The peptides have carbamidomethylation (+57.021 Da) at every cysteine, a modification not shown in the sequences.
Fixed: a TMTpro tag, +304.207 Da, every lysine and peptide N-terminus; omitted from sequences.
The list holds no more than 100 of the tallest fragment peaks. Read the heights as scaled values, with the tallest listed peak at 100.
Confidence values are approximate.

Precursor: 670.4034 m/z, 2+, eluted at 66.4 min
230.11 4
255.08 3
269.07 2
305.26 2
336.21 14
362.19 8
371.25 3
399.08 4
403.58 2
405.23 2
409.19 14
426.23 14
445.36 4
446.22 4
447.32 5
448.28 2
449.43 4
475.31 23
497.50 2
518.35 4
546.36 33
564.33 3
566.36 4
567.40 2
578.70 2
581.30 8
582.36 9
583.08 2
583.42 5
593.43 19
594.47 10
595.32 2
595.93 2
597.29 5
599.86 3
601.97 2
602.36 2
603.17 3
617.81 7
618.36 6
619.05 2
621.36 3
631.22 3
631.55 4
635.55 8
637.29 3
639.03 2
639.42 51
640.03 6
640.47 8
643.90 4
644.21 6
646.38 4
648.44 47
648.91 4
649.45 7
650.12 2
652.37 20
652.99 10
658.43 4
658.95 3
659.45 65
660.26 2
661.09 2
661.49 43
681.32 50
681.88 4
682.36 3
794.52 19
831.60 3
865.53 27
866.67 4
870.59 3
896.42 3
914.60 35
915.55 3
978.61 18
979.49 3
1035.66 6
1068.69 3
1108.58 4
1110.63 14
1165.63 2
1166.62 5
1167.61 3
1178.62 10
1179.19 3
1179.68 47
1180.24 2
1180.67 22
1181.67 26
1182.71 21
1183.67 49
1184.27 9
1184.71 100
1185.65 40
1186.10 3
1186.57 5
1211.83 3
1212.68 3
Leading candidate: GLALPGTPGPR - secure, 99%
Chemical formula: C54[13C]7H103N15[15N]2O16
Calculated monoisotopic mass: 1338.7944 Da
Matched intensity: 34%
Cleavages seen: 7 of 10
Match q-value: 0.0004
Protein match: Histidine N-alpha-methyltransferase (egtD, A0A291QLZ0)
Measured neutral mass: 1338.792 Da
Annotated peaks:
  362.19 b1
  409.19 y4-NH3
  426.23 y4
  447.32 a2
  475.31 b2
  518.35 a3
  546.36 b3
  566.36 y6-H2O
  659.45 b4
  660.26 b4 iso1
  661.49 prec-H2O^2
  681.32 y7
  794.52 y8
  865.53 y9
  866.67 y9 iso1
  914.60 b7
  915.55 b7 iso1
  978.61 y10
  979.49 y10 iso1
  1068.69 b9
  1165.63 b10

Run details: The sample derives from Streptomyces formicae. Conditions of this sample: material: whole-cell biomass; medium: SFM agar; time: 5 days growth. The digesting enzyme was trypsin. Spectra from Orbitrap Eclipse, fragmentation method CID. The fragment scans are low resolution (about ±0.5 m/z).